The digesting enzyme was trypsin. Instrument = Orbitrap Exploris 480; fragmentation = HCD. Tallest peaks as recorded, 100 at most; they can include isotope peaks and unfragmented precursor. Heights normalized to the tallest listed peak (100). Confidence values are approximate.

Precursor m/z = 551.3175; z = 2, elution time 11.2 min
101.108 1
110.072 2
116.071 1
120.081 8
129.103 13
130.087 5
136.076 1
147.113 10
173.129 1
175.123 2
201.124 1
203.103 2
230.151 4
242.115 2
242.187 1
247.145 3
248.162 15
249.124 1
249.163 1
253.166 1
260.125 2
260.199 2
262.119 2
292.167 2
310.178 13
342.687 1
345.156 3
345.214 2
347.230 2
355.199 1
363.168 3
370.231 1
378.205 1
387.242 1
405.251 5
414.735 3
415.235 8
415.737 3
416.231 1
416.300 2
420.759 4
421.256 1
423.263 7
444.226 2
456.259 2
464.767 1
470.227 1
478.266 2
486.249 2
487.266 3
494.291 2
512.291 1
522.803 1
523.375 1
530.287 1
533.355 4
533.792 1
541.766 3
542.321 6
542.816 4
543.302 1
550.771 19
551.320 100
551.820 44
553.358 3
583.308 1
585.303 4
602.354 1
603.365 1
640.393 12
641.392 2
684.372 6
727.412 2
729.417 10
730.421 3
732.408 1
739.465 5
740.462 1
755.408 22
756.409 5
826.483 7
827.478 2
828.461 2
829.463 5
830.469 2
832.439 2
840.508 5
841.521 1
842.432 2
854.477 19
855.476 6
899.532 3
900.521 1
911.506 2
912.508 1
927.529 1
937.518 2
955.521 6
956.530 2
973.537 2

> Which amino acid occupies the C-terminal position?
K = lysine.

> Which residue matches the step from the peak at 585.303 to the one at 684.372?
The spacing comes out at 99.069. That corresponds to valine (V), residue mass 99.068.

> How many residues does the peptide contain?
10 residues long.

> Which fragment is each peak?
147.113 [y1], 248.162 [y2], 347.230 [y3], 832.439 [y8], 456.259 [b4], 585.303 [b5], 684.372 [b6], 342.687 [b6^2], 755.408 [b7], 378.205 [b7^2], 854.477 [b8], 955.521 [b9], 478.266 [b9^2], 129.103 [y1-H2O], 130.087 [y1-NH3], 230.151 [y2-H2O], 253.166 [b2-NH3], 937.518 [b9-H2O], 727.412 [a7], 826.483 [a8], 927.529 [a9], 551.320 [prec^2], 101.108 [Imm-K], 249.163 [y2 isotope], 551.820 [prec^2 isotope], 756.409 [b7 isotope], 855.476 [b8 isotope], 956.530 [b9 isotope]

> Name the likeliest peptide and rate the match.
LRADEVAVTK
Assignment confidence: almost certain, 99%

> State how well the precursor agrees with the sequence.
Theoretical m/z 551.3168; mass error +1.3 ppm.

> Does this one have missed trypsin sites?
The number of missed sites is 1: after R2.

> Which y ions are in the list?
y1, y2, y3 and y8.

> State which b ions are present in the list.
b4, b5, b6, b7, b8 and b9.